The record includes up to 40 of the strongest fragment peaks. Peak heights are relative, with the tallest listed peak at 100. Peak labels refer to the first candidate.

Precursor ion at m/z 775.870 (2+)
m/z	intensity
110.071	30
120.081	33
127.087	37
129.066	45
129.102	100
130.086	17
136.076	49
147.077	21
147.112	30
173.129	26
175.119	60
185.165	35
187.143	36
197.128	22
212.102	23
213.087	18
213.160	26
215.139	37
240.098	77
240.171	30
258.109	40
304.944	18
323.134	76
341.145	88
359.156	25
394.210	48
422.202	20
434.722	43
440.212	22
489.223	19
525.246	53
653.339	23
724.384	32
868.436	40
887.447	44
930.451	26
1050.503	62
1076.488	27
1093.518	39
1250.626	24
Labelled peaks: nothing assigned
Proposed peptide: unidentified
Measured neutral mass: 1549.725 Da

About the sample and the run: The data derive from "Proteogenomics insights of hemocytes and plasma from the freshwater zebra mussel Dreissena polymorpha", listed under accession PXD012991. This sample is of Dreissena polymorpha origin. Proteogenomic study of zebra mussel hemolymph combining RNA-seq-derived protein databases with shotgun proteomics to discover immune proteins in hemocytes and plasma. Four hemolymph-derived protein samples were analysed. The protease used was trypsin. Measured on Q Exactive.